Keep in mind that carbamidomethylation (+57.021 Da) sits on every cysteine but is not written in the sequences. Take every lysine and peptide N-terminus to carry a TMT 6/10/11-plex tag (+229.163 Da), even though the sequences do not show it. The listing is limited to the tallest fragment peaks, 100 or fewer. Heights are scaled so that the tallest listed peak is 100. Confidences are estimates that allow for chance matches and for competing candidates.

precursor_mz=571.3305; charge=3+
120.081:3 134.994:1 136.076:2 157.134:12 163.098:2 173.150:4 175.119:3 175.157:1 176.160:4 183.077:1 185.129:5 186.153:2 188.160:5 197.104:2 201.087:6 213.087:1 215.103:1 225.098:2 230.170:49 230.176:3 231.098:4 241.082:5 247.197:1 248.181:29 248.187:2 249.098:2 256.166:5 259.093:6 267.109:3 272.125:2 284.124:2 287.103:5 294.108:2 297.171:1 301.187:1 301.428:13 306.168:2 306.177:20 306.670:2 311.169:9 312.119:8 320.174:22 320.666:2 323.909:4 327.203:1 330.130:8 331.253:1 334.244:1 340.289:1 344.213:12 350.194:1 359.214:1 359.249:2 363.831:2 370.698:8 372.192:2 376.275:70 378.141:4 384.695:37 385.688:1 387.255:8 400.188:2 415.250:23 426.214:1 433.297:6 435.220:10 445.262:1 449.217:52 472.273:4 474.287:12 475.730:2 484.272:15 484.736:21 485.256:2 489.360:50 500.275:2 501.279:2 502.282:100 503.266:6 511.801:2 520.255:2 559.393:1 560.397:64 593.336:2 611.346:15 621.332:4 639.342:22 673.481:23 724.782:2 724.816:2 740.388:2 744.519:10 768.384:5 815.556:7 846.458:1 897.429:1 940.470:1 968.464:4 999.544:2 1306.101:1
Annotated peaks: [(157.134, "int(AI-CO)"), (185.129, "int(AI)"), (197.104, "int(SH-CO)"), (201.087, "int(Q(deam)A)"), (225.098, "int(SH)"), (230.170, "tag ion"), (231.098, "int(EQ(deam)-CO)"), (241.082, "int(EQ(deam)-H2O)"), (249.098, "int(HE-H2O)"), (256.166, "int(AAI)"), (259.093, "int(EQ(deam))"), (267.109, "int(HE)"), (272.125, "int(Q(deam)AA)"), (311.169, "b4-H2O 2+"), (312.119, "int(EQ(deam)A-H2O)"), (320.174, "b4 2+"), (327.203, "int(AAIA)"), (330.130, "int(EQ(deam)A)"), (344.213, "b1"), (359.249, "y1-NH3"), (376.275, "y1"), (384.695, "b5 2+"), (387.255, "a2"), (415.250, "b2"), (449.217, "b6 2+"), (474.287, "a3"), (475.730, "b7-H2O 2+"), (484.272, "b3-H2O"), (484.736, "b7 2+"), (485.256, "b3-NH3"), (489.360, "y2"), (502.282, "b3"), (520.255, "b8 2+"), (560.397, "y3"), (611.346, "a4"), (621.332, "b4-H2O"), (639.342, "b4"), (673.481, "y4"), (740.388, "a5"), (744.519, "y5"), (768.384, "b5"), (815.556, "y6"), (897.429, "b6"), (940.470, "a7"), (968.464, "b7")]
Possible identities:
#1 NASHEQ(deam)AAIALK (very strong, 99%)
PTMs: deamidation on Q6
Formula: C69[13C]8H128N18[15N]2O23
Theoretical neutral mass: 1710.9670 Da
Precursor mass error: +1.5 ppm
Explained intensity: 79%
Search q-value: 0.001
Protein match: Disks large homolog 4 (Dlg4, Q62108)
Residues: 369-380
Protein's organism: Mus musculus
Observed mass: 1710.970 Da
Residues whose order the peaks leave open: none

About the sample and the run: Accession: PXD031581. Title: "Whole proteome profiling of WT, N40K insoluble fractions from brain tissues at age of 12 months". Sample from Mus musculus. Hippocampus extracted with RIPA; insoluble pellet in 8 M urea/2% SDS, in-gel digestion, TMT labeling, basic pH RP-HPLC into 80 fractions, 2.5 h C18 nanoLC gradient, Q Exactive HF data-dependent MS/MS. The protein sample was treated with trypsin for digestion. The mass spectrometer used was Q Exactive HF, with HCD as the fragmentation method.